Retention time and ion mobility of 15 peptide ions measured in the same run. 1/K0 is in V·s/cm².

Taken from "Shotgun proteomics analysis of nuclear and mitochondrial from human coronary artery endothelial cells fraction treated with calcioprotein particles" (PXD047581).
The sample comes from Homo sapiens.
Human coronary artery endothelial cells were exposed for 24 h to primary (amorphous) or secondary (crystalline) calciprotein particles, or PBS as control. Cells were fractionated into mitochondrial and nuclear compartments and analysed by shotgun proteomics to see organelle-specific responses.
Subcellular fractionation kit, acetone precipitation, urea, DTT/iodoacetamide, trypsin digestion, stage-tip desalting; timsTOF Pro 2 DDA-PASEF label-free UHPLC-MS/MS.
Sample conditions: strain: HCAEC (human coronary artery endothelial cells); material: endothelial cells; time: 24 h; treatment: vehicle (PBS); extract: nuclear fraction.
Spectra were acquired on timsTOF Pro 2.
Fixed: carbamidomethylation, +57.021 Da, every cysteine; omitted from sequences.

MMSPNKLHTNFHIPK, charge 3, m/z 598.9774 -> 1/K0 0.875, RT 19.4 min
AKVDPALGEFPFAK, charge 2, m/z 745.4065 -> 1/K0 1.031, RT 33.0 min
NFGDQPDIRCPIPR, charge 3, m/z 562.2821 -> 1/K0 0.800, RT 23.8 min
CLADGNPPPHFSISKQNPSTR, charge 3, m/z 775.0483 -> 1/K0 1.024, RT 17.9 min
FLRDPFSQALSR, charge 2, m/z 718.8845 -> 1/K0 1.023, RT 31.1 min
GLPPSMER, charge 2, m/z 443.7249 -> 1/K0 0.788, RT 12.9 min
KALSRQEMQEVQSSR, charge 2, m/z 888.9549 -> 1/K0 1.077, RT 8.5 min
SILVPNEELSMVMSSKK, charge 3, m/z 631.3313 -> 1/K0 0.902, RT 38.2 min
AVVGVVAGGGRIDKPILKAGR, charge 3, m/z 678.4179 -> 1/K0 0.959, RT 20.6 min
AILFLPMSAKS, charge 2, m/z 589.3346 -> 1/K0 0.889, RT 41.6 min
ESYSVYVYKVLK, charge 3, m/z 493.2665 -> 1/K0 0.808, RT 31.0 min
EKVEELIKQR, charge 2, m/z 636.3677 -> 1/K0 0.956, RT 11.7 min
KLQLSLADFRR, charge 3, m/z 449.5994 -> 1/K0 0.766, RT 24.8 min
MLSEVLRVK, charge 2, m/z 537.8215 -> 1/K0 0.905, RT 20.8 min
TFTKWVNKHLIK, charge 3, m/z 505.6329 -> 1/K0 0.776, RT 15.5 min